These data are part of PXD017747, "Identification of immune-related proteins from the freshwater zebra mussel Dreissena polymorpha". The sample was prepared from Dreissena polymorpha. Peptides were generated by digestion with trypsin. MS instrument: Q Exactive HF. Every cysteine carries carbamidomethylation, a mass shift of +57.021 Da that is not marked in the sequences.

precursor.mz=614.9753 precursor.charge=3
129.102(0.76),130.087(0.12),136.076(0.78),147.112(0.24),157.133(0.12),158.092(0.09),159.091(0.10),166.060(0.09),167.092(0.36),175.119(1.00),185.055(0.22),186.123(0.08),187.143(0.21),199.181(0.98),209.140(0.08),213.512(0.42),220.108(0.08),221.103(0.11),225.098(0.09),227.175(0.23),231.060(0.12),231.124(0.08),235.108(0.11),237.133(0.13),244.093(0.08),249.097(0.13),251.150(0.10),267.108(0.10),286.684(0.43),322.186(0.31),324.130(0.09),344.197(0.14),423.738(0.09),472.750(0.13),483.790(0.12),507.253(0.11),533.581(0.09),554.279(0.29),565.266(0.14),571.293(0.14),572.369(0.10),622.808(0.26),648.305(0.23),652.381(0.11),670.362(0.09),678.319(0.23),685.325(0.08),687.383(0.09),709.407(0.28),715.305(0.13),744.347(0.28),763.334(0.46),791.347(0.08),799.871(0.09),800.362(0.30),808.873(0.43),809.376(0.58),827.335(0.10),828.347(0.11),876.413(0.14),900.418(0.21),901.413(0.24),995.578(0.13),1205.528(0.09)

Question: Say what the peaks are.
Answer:
- 175.119: y1
- 572.369: y5
- 286.684: y5^2
- 687.383: y6
- 344.197: y6^2
- 472.750: y9^2
- 554.279: y10^2
- 622.808: y11^2
- 744.347: y13^2
- 808.873: y14^2
- 227.175: b2
- 158.092: y1-NH3
- 670.362: y6-NH3
- 678.319: y12-H2O^2
- 799.871: y14-H2O^2
- 800.362: y14-NH3^2
- 199.181: a2
- 231.060: internal DD
- 235.108: internal YA
- 244.093: internal EN
- 249.097: internal EH-H2O
- 267.108: internal EH
- 136.076: immonium Y
- 809.376: y14^2 M+1

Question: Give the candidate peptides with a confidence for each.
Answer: LIENEHYAADDVAARR
Confidence in the match: confident, 99%

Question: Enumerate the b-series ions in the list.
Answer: b2.

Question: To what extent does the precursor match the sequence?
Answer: theoretical_mz=614.9746; error=+1.1 ppm.

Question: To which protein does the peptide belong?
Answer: SH3 domain-containing protein (DPMN_194384, A0A9D3XYY4), residues 136 to 151 (shared; other genes: 1).

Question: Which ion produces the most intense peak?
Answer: m/z 175.119 is due to y1, that is, the last residue (R), charge 1+.